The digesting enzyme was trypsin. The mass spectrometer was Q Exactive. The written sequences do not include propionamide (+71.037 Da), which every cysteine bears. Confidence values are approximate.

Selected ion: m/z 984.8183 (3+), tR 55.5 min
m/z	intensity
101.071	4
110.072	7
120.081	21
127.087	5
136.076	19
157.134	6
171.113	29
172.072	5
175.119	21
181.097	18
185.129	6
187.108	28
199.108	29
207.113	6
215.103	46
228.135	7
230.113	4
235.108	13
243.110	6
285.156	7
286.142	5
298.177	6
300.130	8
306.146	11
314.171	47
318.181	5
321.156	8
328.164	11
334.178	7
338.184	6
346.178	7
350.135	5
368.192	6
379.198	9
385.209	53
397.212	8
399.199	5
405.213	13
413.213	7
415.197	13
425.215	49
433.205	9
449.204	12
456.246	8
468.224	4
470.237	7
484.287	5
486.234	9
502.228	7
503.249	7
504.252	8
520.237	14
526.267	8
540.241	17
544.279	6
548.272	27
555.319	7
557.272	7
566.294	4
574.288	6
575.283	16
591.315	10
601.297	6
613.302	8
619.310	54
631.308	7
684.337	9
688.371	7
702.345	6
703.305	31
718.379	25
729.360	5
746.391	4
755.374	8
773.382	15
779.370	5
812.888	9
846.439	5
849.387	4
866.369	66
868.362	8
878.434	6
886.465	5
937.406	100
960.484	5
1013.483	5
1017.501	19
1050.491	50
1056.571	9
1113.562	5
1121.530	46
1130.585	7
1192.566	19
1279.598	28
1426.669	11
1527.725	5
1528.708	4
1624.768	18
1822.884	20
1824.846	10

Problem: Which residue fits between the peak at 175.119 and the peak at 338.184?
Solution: The observed gap, 163.065, agrees with the residue mass of tyrosine (Y), 163.063.

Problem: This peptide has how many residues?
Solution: Length: 27 residues.

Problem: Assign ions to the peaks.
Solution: 101.071 Imm-Q, 120.081 Imm-F, 136.076 Imm-Y, 157.134 AI-28 internal, 171.113 VA internal, 172.072 NG internal, 175.119 y1, 181.097 PT-18 internal, 185.129 AI internal, 187.108 a2, 199.108 PT internal, 207.113 AY-28 internal, 215.103 b2, 228.135 VQ internal, 230.113 SAA internal, 235.108 AY internal, 243.110 QN internal, 285.156 NGI internal, 300.130 QNG internal, 306.146 AYA internal, 314.171 b3, 321.156 y2-17, 328.164 PTF-18 internal, 334.178 VAY internal, 338.184 y2, 346.178 PTF internal, 385.209 b4, 397.212 PTPT internal, 399.199 VQNG internal, 405.213 VAYA internal, 413.213 AVQN internal, 425.215 y3, 540.241 y4, 544.279 PTPTF internal, 548.272 b5, 575.283 PTFSAA internal, 591.315 a6, 601.297 b6-18, 619.310 b6, 631.308 PTPTFS internal, 703.305 y5, 718.379 b7, 812.888 y14^2, 846.439 b8, 866.369 y6, 937.406 y7, 960.484 b9, 1017.501 b10, 1050.491 y8, 1113.562 b11-17, 1121.530 y9, 1130.585 b11, 1192.566 y10, 1279.598 y11, 1426.669 y12, 1527.725 y13, 1624.768 y14

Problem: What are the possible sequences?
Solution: DVVAYAVQNGIPTPTFSAAIAYYDSYR, almost certain, 99%

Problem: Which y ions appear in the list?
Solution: y1, y2, y3, y4, y5, y6, y7, y8, y9, y10, y11, y12, y13 and y14.

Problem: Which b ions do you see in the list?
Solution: b2, b3, b4, b5, b6, b7, b8, b9, b10 and b11.